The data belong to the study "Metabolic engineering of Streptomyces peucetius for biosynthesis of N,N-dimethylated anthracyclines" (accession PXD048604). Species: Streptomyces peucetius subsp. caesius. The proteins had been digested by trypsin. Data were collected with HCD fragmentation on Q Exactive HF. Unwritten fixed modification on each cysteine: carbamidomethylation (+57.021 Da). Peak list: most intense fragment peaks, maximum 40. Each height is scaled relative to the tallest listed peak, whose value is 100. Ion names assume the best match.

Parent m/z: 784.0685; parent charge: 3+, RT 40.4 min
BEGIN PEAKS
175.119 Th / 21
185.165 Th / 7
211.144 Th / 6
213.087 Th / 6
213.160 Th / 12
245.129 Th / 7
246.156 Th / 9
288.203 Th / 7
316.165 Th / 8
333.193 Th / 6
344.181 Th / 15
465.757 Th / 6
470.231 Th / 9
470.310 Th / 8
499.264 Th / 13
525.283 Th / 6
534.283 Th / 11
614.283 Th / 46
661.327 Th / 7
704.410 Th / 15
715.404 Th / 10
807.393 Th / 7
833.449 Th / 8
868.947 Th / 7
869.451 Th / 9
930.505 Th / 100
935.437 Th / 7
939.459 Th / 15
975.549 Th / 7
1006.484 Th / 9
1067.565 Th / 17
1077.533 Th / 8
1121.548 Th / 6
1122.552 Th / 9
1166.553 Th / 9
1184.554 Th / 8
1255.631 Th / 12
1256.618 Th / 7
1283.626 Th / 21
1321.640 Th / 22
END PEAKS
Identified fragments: y1 +R at 175.119, y4 +PVV at 470.310, y6 +AY at 704.410, y7 +E at 833.449, y8 +P at 930.505, y8^2 at 465.757, y9 +H at 1067.565, y9^2 at 534.283, y16^2 at 868.947, b5 at 499.264, b6 +D at 614.283, b9 +PLD at 939.459, b9^2 at 470.231, b12 +ASS at 1184.554, b13 +V at 1283.626, y9-H2O^2 at 525.283, b8-NH3 at 807.393, b12-H2O at 1166.553, a13 at 1255.631, internal-PL at 211.144, internal-DP at 213.087, y16^2 13C at 869.451
Peptide call: IRGGDDPLDASSVHPEAYPVVR (0.90)
Formula: C102H160N30O34
Precursor error: +5.2 ppm
Matched intensity: 69%
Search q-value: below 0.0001
Order taken from the database: I1-D5, P7-D9, A10-S12, A17-Y18, P19-V21